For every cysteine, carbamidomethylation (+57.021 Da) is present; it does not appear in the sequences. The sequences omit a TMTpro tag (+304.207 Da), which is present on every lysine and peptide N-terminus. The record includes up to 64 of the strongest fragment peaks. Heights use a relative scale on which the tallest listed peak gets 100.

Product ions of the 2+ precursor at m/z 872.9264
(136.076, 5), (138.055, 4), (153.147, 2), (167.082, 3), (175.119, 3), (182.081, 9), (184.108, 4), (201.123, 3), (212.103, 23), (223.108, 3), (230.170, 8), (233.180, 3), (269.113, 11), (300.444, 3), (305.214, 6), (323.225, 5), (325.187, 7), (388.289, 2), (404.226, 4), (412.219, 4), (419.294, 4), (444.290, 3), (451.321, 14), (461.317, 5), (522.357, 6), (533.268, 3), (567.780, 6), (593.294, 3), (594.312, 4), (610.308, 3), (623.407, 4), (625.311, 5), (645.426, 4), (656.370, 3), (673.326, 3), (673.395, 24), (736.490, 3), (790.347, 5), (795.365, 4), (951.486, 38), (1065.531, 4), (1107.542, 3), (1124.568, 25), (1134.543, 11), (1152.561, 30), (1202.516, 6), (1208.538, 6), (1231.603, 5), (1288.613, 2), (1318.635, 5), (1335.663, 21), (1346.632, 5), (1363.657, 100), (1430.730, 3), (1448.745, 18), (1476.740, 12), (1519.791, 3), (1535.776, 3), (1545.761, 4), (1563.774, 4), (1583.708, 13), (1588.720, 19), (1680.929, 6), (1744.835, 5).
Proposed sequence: RPDYDGGSPNLSY (prob. 0.99)
Modifications: only the fixed ones
Formula: C70[13C]7H114N18[15N]2O26
Theoretical neutral mass: 1743.8389 Da
Error: -0.4 ppm
Cleavages seen: 9 of 12
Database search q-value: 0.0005
Source protein: Titin (TTN, Q8WZ42)
Residues: 19050-19062
Organism: Homo sapiens
Precursor neutral mass: 1743.838 Da
Residues the ladder does not order: P2-D3, Y4-D5
Annotated peaks: immonium Y = 136.076, y1 = 182.081, internal-PN-CO = 184.108, internal-LS = 201.123, internal-PN = 212.103, y2 = 269.113, whole tag = 305.214, internal-PNL = 325.187, internal-SPNL = 412.219, b1 = 461.317, b7(2+) = 533.268, b8-H2O(2+) = 567.780, y5 = 593.294, b9(2+) = 625.311, b3-NH3 = 656.370, b10-H2O(2+) = 673.326, b3 = 673.395, b5 = 951.486, b7 = 1065.531, a8 = 1124.568, b8-H2O = 1134.543, b8 = 1152.561, b9-H2O = 1231.603, a10 = 1335.663, b10-NH3 = 1346.632, b10 = 1363.657, a11 = 1448.745, b11 = 1476.740, a12 = 1535.776, b12-H2O = 1545.761, b12 = 1563.774

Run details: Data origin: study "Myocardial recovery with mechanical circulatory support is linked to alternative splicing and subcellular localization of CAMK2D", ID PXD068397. Sample source (organism): Homo sapiens. Digest: trypsin. Instrument for these spectra: Q Exactive HF-X. Fragments with a clear isotope pattern were recalculated as singly charged ions.